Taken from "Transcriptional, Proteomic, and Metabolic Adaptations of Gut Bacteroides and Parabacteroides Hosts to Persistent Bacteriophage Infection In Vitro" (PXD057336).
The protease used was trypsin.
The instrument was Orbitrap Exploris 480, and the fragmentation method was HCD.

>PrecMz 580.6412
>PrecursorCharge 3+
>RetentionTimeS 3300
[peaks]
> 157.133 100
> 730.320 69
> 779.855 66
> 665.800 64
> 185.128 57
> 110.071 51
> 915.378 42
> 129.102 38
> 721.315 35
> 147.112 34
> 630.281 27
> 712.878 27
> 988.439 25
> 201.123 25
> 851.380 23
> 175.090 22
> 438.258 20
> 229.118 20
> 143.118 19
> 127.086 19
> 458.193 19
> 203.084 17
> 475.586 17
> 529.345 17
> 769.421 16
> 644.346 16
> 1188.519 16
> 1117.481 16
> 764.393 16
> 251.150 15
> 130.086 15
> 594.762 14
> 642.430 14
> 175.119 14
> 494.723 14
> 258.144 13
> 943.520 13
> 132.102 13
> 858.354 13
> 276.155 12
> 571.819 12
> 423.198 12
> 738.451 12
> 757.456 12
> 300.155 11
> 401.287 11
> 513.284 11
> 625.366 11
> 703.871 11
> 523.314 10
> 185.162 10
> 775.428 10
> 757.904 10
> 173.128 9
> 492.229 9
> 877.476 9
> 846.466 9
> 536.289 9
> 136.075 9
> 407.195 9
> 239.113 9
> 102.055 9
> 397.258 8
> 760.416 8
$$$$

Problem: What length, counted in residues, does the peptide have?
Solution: Peptide length = 15 residues.

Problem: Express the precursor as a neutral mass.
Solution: Evaluating 3 × (m/z − 1.00728) gives 1738.902 Da.

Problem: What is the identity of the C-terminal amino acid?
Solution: It is arginine (R).

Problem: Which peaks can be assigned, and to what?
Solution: 175.119 = y1 +R | 401.287 = y3 +LI | 529.345 = y4 +Q | 642.430 = y5 +L | 757.456 = y6 +D | 943.520 = y8 +GE | 644.346 = y11++ +TDK | 712.878 = y12++ +H | 475.586 = y12+++ | 769.421 = y13++ +L | 513.284 = y13+++ | 203.084 = b2 +AM | 492.229 = b9++ | 703.871 = y12-H2O++ | 760.416 = y13-H2O++ | 175.090 = a2 | 102.055 = imm. E | 110.071 = imm. H

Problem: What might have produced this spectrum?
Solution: AMLHTDKGEDLQLIR
Chance of being right: 99%
Alternatives: none close
Likely also present: ALVEAAAEHDESLMEK, charge 3, m/z 581.61; its peaks: 147.112 = y1 | 185.128 = b2 | 276.155 = y2 | 407.195 = y3 | 851.380 = y7 | 988.439 = y8 | 1117.481 = y9 | 1188.519 = y10